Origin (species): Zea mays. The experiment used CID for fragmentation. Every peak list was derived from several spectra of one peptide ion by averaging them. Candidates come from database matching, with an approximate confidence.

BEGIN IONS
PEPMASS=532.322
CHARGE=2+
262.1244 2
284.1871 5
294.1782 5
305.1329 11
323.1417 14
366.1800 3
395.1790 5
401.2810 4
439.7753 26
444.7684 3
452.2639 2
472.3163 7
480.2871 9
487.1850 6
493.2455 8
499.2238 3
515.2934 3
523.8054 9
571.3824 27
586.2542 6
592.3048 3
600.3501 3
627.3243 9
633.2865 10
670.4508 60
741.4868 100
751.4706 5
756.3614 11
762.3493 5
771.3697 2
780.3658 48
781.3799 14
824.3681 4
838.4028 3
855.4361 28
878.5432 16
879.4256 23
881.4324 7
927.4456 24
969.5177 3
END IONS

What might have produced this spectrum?
NAHAVVALLR (prob. 99%)

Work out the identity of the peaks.
internal VAL at 284.1871, b3-18 at 305.1329, b3 at 323.1417, y3 at 401.2810, y8(2+) at 439.7753, y4 at 472.3163, b5 at 493.2455, p-17(2+) at 523.8054, y5 at 571.3824, b6 at 592.3048, y6 at 670.4508, y7 at 741.4868, y8 at 878.5432

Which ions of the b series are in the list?
b3, b5 and b6.

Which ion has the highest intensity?
The signal at m/z 741.4868 corresponds to y7, namely the last 7 residues (AVVALLR), charge 1+.

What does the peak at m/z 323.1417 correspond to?
m/z 323.1417 is labelled b3, which refers to the first 3 residues (NAH), charge 1+.